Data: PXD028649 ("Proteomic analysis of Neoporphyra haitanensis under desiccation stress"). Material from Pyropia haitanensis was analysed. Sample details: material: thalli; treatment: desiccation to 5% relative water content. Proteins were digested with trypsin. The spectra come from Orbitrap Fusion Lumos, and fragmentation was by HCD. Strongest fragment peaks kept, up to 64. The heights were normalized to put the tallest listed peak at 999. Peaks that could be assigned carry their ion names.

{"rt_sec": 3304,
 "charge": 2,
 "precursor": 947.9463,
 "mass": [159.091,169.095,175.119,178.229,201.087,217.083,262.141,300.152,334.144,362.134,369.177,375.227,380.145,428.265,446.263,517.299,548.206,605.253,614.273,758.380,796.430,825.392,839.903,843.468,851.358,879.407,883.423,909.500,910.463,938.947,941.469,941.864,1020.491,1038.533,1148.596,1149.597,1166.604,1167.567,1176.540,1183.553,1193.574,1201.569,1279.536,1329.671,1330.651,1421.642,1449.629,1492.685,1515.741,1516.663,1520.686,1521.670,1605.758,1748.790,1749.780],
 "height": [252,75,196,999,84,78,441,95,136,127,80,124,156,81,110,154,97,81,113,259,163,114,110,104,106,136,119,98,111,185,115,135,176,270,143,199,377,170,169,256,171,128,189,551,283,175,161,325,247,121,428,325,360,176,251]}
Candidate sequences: none found
Measured neutral mass: 1893.878 Da